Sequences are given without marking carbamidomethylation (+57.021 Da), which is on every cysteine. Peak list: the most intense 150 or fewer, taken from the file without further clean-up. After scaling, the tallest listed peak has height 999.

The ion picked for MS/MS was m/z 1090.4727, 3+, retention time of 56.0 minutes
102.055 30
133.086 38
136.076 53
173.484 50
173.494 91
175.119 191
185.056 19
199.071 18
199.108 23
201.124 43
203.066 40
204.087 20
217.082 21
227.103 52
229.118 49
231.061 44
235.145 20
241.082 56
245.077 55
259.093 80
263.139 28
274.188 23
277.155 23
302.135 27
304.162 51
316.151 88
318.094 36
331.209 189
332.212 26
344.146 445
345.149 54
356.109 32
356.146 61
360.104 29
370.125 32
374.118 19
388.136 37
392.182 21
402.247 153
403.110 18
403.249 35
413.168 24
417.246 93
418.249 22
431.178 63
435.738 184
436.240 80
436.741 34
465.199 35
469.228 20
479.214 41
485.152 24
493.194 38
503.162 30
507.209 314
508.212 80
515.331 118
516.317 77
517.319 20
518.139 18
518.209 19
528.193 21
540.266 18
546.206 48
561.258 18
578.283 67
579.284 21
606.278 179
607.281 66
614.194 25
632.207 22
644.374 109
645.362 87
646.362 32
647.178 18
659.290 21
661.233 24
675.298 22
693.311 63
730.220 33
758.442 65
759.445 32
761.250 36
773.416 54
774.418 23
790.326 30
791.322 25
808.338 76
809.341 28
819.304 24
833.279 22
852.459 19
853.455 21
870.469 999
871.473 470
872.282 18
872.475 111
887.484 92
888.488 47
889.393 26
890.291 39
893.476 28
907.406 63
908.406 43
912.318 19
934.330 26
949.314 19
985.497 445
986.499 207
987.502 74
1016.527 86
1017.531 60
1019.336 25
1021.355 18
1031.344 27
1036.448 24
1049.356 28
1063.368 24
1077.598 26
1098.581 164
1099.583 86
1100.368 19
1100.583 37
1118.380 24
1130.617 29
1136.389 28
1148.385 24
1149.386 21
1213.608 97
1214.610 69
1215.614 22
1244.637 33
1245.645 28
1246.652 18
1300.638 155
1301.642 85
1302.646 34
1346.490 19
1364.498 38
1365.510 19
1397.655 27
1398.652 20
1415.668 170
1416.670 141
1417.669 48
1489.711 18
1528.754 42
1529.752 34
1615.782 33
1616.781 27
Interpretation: DDIYVSDVEDDGDDTSLDSDLDPEELAGVR, probability 99%
Elemental formula: C134H205N33O62
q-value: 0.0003
Marked peaks:
- imm(E), 102.055
- imm(Y), 136.076
- y1, 175.119
- int(DT-18), 199.071
- int(PE-28), 199.108
- int(SL), 201.124
- a2, 203.066
- int(DT), 217.082
- int(PE), 227.103
- int(DI), 229.118
- b2, 231.061
- int(YV-28), 235.145
- int(EE-18), 241.082
- int(ED), 245.077
- int(EE), 259.093
- int(YV), 263.139
- y2, 274.188
- int(IY), 277.155
- int(VSD), 302.135
- a3, 316.151
- int(DSD), 318.094
- y3, 331.209
- y3 13C, 332.212
- b3, 344.146
- b3 13C, 345.149
- int(PEE), 356.146
- int(EDD), 360.104
- int(DIY), 392.182
- y4, 402.247
- int(DDGD), 403.110
- y4 13C, 403.249
- int(SDVE), 431.178
- y8^2, 435.738
- y8^2 13C, 436.240
- y8^2 13C2, 436.741
- int(YVSD), 465.199
- int(PEEL), 469.228
- a4, 479.214
- b4, 507.209
- b4 13C, 508.212
- y5, 515.331
- int(PEELA), 540.266
- a5, 578.283
- a5 13C, 579.284
- b5, 606.278
- b5 13C, 607.281
- y6, 644.374
- b6-18, 675.298
- b6, 693.311
- y7, 773.416
- y7 13C, 774.418
- b7-18, 790.326
- b7-18 13C, 791.322
- b7, 808.338
- b7 13C, 809.341
- y8-18, 852.459
- y8-18 13C, 853.455
- y8, 870.469
- y8 13C, 871.473
- y8 13C2, 872.475
- b8-18, 889.393
- b8, 907.406
- b8 13C, 908.406
- y9, 985.497
- y9 13C, 986.499
- y9 13C2, 987.502
- b9, 1036.448
- y10, 1098.581
- y10 13C, 1099.583
- y10 13C2, 1100.583
- y11, 1213.608
- y11 13C, 1214.610
- y11 13C2, 1215.614
- y12, 1300.638
- y12 13C, 1301.642
- y12 13C2, 1302.646
- y13-18, 1397.655
- y13-18 13C, 1398.652
- y13, 1415.668
- y13 13C, 1416.670
- y13 13C2, 1417.669
- y14, 1528.754
- y14 13C, 1529.752
- y15, 1615.782
- y15 13C, 1616.781

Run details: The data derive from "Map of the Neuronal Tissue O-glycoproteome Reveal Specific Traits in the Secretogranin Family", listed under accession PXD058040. Sample: Homo sapiens. Recorded for this sample: strain: SH-SY5Y; material: conditioned culture medium (secretome); genotype: wild type; medium: serum-free RPMI. The proteins underwent trypsin digestion. How were the spectra acquired? On Orbitrap Fusion, using HCD.